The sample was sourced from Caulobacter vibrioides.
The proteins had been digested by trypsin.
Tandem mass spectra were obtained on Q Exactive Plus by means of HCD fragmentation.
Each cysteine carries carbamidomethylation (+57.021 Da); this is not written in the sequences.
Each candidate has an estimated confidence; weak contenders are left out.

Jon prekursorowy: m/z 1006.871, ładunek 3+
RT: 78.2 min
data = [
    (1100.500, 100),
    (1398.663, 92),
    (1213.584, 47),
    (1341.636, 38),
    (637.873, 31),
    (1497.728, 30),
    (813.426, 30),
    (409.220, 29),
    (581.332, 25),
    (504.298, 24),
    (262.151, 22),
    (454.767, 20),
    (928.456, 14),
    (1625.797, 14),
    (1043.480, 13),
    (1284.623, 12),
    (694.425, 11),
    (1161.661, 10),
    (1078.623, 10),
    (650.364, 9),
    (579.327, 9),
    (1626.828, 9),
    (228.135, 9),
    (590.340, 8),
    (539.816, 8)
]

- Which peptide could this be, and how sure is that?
  NLKPAAVVDVATLTGAVGGALGDDYAGLFSR
Confidence: 99%

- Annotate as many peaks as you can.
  {"228.135": "b2", "262.151": "y2", "409.220": "y3", "454.767": "b9^2", "504.298": "b10^2", "539.816": "b11^2", "579.327": "y5", "581.332": "b12-H2O^2", "590.340": "b12^2", "637.873": "b13-H2O^2", "650.364": "y6", "694.425": "b7", "813.426": "y7", "928.456": "y8", "1043.480": "y9", "1078.623": "b11", "1100.500": "y10", "1161.661": "b12-H2O", "1213.584": "y11", "1284.623": "y12", "1341.636": "y13", "1398.663": "y14", "1497.728": "y15", "1625.797": "y17"}

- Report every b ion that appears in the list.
  b2, b7, b9, b10, b11 and b12.

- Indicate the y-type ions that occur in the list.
  y2, y3, y5, y6, y7, y8, y9, y10, y11, y12, y13, y14, y15 and y17.

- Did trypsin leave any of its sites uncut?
  None present.

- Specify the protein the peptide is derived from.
  Probable cytosol aminopeptidase (pepA, A0A0H3C759), residues 393 to 423.